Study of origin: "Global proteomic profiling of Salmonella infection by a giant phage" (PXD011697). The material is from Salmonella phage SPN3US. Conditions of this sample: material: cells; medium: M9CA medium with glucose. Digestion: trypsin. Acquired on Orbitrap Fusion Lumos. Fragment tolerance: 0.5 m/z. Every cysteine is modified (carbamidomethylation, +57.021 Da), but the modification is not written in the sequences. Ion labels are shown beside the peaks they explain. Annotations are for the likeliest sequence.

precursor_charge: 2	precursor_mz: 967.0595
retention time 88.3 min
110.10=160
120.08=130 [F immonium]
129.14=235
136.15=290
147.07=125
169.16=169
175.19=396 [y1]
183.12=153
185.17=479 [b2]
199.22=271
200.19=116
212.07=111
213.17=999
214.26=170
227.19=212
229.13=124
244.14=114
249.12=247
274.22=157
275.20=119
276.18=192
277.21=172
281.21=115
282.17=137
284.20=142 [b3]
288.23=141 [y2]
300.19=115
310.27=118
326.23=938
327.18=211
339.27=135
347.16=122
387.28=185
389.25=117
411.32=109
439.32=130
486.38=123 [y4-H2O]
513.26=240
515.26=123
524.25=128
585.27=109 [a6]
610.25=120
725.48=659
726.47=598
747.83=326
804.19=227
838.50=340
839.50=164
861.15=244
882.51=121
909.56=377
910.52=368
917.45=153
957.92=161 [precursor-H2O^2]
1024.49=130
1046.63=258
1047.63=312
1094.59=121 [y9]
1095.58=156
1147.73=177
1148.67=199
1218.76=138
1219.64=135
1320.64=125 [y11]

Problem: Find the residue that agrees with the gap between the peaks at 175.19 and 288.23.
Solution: The peaks are 113.04 apart, matching leucine or isoleucine (L/I) with residue mass 113.08.

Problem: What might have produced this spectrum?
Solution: IAVELSLLTFVRSSELR (highly likely)

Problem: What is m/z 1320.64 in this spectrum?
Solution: The identity of the m/z 1320.64 peak is y11: the last 11 residues (LLTFVRSSELR), charge 1+.

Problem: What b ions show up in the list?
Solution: b2 and b3.